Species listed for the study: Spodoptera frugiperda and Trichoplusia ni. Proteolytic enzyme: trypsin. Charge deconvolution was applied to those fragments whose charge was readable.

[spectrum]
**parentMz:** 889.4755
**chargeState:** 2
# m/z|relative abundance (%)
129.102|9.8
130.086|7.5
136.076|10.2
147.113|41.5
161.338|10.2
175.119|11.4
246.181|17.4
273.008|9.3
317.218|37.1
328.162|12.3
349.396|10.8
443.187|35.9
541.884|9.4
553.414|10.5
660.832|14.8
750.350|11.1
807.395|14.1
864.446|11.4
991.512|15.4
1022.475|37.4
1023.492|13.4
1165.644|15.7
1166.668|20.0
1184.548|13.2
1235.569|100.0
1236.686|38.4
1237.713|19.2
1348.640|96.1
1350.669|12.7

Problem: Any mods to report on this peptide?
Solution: No reportable modification.

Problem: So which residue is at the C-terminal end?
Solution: Lysine, i.e. K.

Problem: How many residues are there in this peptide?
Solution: Residue count: 16.

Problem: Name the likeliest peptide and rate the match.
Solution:
1. VDNNVAHLQDELIAVK [0.99]

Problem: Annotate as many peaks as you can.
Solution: 147.113 y1, 246.181 y2, 317.218 y3, 1165.644 y10, 1236.686 y11, 443.187 b4, 750.350 b7, 991.512 b9, 1235.569 b11, 1348.640 b12, 129.102 y1-18, 130.086 y1-17, 328.162 int(NNV)

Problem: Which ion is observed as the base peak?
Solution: At m/z 1235.569 the ion is b11, which denotes the first 11 residues (VDNNVAHLQDE), charge 1+.